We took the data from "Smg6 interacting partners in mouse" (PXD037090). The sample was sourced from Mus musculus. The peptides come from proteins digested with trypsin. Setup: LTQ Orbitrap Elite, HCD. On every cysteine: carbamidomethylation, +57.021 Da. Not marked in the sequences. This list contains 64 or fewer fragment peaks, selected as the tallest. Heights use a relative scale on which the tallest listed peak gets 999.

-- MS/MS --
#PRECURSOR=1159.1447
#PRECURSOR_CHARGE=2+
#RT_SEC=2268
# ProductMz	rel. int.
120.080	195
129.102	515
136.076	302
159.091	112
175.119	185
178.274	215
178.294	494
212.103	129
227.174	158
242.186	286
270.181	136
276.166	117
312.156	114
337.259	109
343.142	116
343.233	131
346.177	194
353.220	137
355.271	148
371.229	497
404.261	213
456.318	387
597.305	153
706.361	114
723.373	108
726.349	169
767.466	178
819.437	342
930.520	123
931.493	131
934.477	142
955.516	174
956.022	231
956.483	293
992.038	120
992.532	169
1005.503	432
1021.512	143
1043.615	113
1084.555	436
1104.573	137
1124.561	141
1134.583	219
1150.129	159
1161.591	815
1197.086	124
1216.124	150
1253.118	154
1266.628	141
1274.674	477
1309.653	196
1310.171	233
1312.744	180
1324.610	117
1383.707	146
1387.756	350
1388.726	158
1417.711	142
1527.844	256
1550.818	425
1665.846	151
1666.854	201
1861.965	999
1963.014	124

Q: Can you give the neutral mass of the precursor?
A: It comes to 2316.275 Da, via (m/z − 1.00728) × 2.

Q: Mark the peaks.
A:
| m/z | ion |
|---|---|
| 175.119 | y1 |
| 706.361 | y6 |
| 819.437 | y7 |
| 934.477 | y8 |
| 1005.503 | y9 |
| 1104.573 | y10 |
| 1161.591 | y11 |
| 1274.674 | y12 |
| 1387.756 | y13 |
| 1550.818 | y14 |
| 1665.846 | y15 |
| 1861.965 | y17 |
| 931.493 | y17(2+) |
| 1963.014 | y18 |
| 242.186 | b2 |
| 355.271 | b3 |
| 456.318 | b4 |
| 767.466 | b7 |
| 930.520 | b8 |
| 1043.615 | b9 |
| 337.259 | b3-H2O |
| 1150.129 | parent-H2O(2+) |
| 227.174 | LL internal |
| 270.181 | LGV internal |
| 312.156 | PVD internal |
| 343.233 | KLT internal |
| 136.076 | imm Y |
| 1666.854 | y15+i |

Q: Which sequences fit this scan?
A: LKLTPVDYLLGVADLTGELMR
Probability correct: 99%
Alternative assignments: n/a

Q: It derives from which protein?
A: Translin-associated protein X (Tsnax, Q9QZE7), residues 180 to 200.

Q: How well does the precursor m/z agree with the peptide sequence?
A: Against the calculated m/z of 1159.1454, the error is -0.6 ppm.

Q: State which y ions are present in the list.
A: y1, y6, y7, y8, y9, y10, y11, y12, y13, y14, y15, y17 and y18.

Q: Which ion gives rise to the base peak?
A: You are looking at y17 at m/z 1861.965, which corresponds to the last 17 residues (PVDYLLGVADLTGELMR), charge 1+.